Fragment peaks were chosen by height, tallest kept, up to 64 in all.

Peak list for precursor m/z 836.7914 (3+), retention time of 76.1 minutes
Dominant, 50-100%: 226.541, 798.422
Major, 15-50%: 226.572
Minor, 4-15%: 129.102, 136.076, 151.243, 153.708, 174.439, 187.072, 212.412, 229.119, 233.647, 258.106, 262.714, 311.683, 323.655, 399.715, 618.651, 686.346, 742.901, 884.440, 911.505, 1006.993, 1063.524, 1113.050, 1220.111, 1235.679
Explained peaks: y8 (798.422), y8(2+) (399.715), y9 +I (911.505), b2 +AD (187.072), b13(2+) (686.346), b14(2+) +L (742.901), y12-17 (1235.679)
Putative IDs:
1. ADLKDKNAPFGVDLLIPQVGGNAR [60%]

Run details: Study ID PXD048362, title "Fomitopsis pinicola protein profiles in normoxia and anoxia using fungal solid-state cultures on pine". This one is from Fomitopsis pinicola. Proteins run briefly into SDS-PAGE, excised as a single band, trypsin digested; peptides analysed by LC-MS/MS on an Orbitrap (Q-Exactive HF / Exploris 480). Proteolytic enzyme: trypsin. The measurements were made on Orbitrap Exploris 480.